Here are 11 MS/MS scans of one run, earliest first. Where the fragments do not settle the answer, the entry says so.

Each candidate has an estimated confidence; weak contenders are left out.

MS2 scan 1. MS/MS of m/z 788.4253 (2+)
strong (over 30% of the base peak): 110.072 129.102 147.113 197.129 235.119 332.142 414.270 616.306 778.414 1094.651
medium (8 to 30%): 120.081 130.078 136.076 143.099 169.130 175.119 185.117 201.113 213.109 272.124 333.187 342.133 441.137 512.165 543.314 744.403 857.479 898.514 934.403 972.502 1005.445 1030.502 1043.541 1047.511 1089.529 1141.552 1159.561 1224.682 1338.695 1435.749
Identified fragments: Imm-H (110.072), y4 (414.270), prec-17(2+) (778.414), b2 (235.119), b3-18 (332.142), y1-18 (129.102), y1 (147.113), y10 (1094.651), internal PV (197.129), b10-18 (1141.552), y13 (1435.749), y12 (1338.695), b10 (1159.561), y5 (543.314), b9 (1030.502), y8 (898.514)
Possible peptides:
1) HPDEPVLLEEPGIK at M+3: 99%
Calculated monoisotopic mass: 1571.8195 Da; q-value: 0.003

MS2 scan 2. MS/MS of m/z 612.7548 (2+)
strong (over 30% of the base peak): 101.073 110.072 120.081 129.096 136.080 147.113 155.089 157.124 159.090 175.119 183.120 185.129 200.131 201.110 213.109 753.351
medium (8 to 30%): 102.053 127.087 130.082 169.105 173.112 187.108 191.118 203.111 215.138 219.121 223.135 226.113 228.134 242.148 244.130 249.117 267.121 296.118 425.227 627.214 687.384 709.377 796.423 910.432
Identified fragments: nothing assigned
Possible peptides: no peptide assigned

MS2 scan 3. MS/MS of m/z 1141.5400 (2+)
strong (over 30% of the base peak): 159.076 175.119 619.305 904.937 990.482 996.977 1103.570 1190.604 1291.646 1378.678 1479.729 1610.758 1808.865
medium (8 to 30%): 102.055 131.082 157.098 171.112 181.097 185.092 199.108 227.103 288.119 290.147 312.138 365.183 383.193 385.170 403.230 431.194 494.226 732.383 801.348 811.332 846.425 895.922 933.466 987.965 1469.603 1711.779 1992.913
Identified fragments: y14 (1479.729), y19(2+) (996.977), y9 (990.482), y13 (1378.678), y17(2+) (904.937), y17 (1808.865), y11 (1190.604), y12 (1291.646), b2 (159.076), y10 (1103.570), y1 (175.119), y15 (1610.758), y5 (619.305), b3 (288.119), internal PS (185.092), y19-18(2+) (987.965), y17-18(2+) (895.922), a2 (131.082), internal PT (199.108), y7 (846.425), y8 (933.466), internal PTMT (431.194), internal PSPT (383.193), internal PS-28 (157.098), internal PT-18 (181.097), Imm-E (102.055), y3 (403.230), internal EP (227.103), y6 (732.383), internal LG (171.112), b4 (385.170), b8 (801.348), y2 (290.147)
Possible peptides:
1) SAEPSPTMTSTSLGSNLSELDR at M+2: 99%
Calculated monoisotopic mass: 2279.0587 Da; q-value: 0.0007

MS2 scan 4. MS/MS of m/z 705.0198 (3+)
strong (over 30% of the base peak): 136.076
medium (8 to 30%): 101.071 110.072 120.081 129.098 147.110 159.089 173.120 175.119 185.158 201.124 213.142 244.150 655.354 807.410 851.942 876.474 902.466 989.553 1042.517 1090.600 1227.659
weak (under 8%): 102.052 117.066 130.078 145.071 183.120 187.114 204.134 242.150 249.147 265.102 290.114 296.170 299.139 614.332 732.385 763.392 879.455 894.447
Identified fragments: Imm-Y (136.076), Imm-H (110.072), y14(2+) (851.942), y15(2+) (902.466), Imm-F (120.081), y1 (147.110), y13-18(2+) (807.410), Imm-Q (101.071), y9 (1090.600), y7 (876.474), y8 (989.553), y10 (1227.659), b3-18 (290.114), y10(2+) (614.332), y6 (763.392), Imm-E (102.052), a2 (117.066)
Possible peptides:
1) GSYTAQFEHTILLRPTC(mmts)K at M+2: 90%
Calculated monoisotopic mass: 2110.0340 Da; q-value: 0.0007

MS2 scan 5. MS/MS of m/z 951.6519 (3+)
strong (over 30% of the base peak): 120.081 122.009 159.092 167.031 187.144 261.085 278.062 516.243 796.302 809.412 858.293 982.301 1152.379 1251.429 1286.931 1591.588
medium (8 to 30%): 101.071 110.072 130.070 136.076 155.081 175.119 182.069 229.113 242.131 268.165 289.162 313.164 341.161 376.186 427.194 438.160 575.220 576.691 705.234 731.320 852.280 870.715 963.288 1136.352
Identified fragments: y10 (1152.379), Imm-W (159.092), y14(2+) (796.302), a1 (122.009), y23(2+) (1286.931), y14 (1591.588), b2 (278.062), b9 (982.301), y23(3+) (858.293), y11 (1251.429), y1 (175.119), internal PG (155.081), y4 (438.160), Imm-Q (101.071), internal PGW (341.161), y10(2+) (576.691), y7 (852.280), internal PGSGQ (427.194), y5 (575.220), y3 (289.162), Imm-H (110.072), y8-17 (963.288)
Possible peptides:
1) C(mmts)QPGSGQC(mmts)EC(mmts)QPGWVGDQC(mmts)QHC(mmts)GGR at M+3: 85%
2) C(mmts)QPGSGQ(deam)C(mmts)EC(mmts)QPGWVGDQC(mmts)QHC(mmts)GGR at M+2: 5%
Either deamidation, or the instrument picked a heavier isotope.
Calculated monoisotopic mass: 2848.9316 Da; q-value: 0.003

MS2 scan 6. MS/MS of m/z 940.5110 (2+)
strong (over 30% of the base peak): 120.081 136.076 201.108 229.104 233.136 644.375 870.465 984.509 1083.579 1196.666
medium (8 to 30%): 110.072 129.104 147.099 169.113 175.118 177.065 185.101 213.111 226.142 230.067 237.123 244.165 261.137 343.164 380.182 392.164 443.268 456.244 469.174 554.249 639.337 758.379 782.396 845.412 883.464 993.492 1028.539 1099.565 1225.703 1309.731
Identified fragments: y9 (984.509), y8 (870.465), y10 (1083.579), y11 (1196.666), y6 (644.375), y12 (1309.731), y1 (175.118), b5-17 (554.249), b4 (456.244)
Possible peptides:
1) LDLNN(deam)LLVNPEGPTITR: 80%
2) LDLN(deam)NLLVNPEGPTITR: 10%

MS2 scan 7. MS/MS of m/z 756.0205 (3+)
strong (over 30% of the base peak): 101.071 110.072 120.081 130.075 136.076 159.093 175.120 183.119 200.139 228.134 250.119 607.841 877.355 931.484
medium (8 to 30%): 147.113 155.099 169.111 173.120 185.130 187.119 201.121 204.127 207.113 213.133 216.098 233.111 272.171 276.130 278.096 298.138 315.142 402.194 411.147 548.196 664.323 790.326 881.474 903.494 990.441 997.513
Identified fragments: Imm-F (120.081), a2 (200.139), y7 (877.355), Imm-H (110.072), b2 (228.134), Imm-Q (101.071), y8 (990.441), y4 (548.196), y1 (147.113), y6 (790.326)
Possible peptides:
1) NLDNIKN(deam)TFSQLSELHC(mmts)DK: 45%
2) NLDN(deam)IKNTFSQLSELHC(mmts)DK: 30%
3) NLDNIKNTFSQ(deam)LSELHC(mmts)DK: 10%

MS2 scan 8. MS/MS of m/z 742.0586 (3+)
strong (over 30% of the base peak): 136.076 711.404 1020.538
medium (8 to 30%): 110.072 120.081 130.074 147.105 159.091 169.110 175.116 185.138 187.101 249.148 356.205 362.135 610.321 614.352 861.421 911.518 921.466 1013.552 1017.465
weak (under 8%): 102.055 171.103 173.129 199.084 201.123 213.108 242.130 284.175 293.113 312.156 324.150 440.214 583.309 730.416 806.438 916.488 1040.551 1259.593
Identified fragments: y6 (711.404), Imm-Y (136.076), b11 (1020.538), b10 (921.466), y6(2+) (356.205), y5 (614.352), b7 (610.321), y8 (911.518), Imm-E (102.055), internal SL-28 (173.129), internal PGGLD (440.214), internal SL (201.123), internal DPV (312.156), internal YE (293.113), y9 (1040.551), b9 (806.438)
Possible peptides:
1) LGPGGLDPVDVYESLPPELQK at M+1: 90%
Calculated monoisotopic mass: 2222.1471 Da; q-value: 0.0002

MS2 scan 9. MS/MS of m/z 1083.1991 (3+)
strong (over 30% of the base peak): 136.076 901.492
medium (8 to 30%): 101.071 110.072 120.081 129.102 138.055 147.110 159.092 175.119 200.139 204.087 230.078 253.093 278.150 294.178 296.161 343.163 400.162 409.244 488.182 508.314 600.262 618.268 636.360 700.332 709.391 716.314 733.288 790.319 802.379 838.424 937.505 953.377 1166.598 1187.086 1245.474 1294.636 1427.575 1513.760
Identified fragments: y17(2+) (901.492), Imm-Y (136.076), b12-18 (1427.575), b10 (1245.474), y11 (1166.598), b3 (400.162), y1 (147.110), b2 (253.093), b8 (953.377), b5 (618.268), Imm-F (120.081), y8 (838.424), y2 (294.178), y9 (937.505), internal TPP-18 (278.150), b7 (790.319), y4 (508.314), Imm-H (110.072), internal TPP (296.161), y7 (709.391), b6 (733.288), y1-18 (129.102), b5-18 (600.262), internal VEGG (343.163), internal PPTL (409.244), Imm-Q (101.071)
Possible peptides:
1) DHFFAN(deam)GYYEVTPPTLVQTQVEGGSTLFK at M+1: 90%
Calculated monoisotopic mass: 3245.5557 Da

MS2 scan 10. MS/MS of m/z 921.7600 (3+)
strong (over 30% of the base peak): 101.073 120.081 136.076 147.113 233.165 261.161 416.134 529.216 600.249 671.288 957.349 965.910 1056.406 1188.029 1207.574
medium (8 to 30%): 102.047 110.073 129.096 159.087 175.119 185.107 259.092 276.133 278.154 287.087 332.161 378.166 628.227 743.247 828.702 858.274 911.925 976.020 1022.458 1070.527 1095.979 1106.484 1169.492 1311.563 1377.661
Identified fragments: Imm-F (120.081), y21(2+) (1188.029), a2 (233.165), y17(2+) (965.910), b2 (261.161), y10 (1207.574), y1 (147.113), Imm-H (110.073), y2 (278.154), y18(2+) (1022.458), internal PSF (332.161), y19(2+) (1095.979), y12 (1377.661), y9 (1070.527)
Possible peptides:
1) LFQPSFLGMESC(mmts)GIHETTFNSIMK: 45%
2) IFQPSFLGMESC(mmts)GIHETTFNSIMK: 45%
The I/L forms fit the peaks equally well.

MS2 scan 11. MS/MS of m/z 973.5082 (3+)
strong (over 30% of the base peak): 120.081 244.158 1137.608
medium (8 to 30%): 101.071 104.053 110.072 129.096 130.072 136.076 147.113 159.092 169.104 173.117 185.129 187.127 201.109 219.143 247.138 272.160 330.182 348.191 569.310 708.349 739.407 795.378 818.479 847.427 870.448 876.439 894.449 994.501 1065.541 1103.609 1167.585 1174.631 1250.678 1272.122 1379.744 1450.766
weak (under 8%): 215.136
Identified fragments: y11 (1137.608), Imm-F (120.081), y14 (1450.766), internal SLA (272.160), Imm-Y (136.076), b3-18 (330.182), b3 (348.191), y12 (1250.678), y13 (1379.744), y11(2+) (569.310), y1 (147.113), y7 (739.407), y8 (870.448), Imm-M (104.053), internal LA (185.129), Imm-H (110.072)
Possible peptides:
1) VFTLAESLGGYESLAELPAVMTHASVPK at M+1: 90%
Calculated monoisotopic mass: 2916.4943 Da; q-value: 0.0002

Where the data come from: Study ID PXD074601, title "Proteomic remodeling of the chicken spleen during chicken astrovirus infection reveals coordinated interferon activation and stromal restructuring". The analysed material came from Gallus gallus. Sample conditions: strain: specific-pathogen-free White Leghorn; material: spleen; time: 4 days post-infection. The sample was digested using trypsin. Acquisition was done on Q Exactive.